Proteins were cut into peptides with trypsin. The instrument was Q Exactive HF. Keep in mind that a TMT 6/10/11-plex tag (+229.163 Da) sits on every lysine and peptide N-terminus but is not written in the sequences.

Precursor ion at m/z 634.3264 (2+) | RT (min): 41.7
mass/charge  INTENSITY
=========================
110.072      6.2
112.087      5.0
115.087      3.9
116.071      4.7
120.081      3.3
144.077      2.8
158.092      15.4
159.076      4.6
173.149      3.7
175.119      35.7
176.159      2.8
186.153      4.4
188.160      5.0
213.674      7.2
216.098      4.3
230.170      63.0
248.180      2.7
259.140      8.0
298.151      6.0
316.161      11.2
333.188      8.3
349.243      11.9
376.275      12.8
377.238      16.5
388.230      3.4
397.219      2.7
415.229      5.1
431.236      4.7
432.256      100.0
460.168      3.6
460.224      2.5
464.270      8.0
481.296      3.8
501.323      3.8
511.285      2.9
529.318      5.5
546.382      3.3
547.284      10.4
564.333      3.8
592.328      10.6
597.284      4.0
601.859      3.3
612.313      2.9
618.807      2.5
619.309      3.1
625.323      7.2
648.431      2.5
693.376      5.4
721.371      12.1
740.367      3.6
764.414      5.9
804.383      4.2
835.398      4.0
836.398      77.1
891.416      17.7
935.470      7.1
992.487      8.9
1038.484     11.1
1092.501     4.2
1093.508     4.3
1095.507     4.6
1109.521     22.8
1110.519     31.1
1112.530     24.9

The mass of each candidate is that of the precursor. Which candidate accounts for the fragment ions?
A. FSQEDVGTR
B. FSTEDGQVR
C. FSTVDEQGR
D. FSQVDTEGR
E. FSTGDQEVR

A; FSQEDVGTR. b and y ions with a match: 13 for A, 5 for B, 5 for C, 6 for D and 5 for E.

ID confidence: 99%
Annotation: 432.26 (y4) | 836.40 (b5) | 230.17 (cleaved tag) | 175.12 (y1) | 891.42 (y8) | 377.24 (b1) | 158.09 (y1-17) | 721.37 (b4) | 349.24 (a1) | 316.16 (y3-17) | 592.33 (b3) | 547.28 (y5) | 992.49 (b7) | 333.19 (y3) | 464.27 (b2) | 259.14 (y2-17) | 625.32 (parent-18^2) | 935.47 (b6) | 693.38 (a4) | 415.23 (y4-17) | 112.09 (immonium R-17) | 159.08 (internal GT) | 216.10 (internal SQ) | 804.38 (y7) | 564.33 (a3) | 460.17 (internal SQED) | 120.08 (immonium F)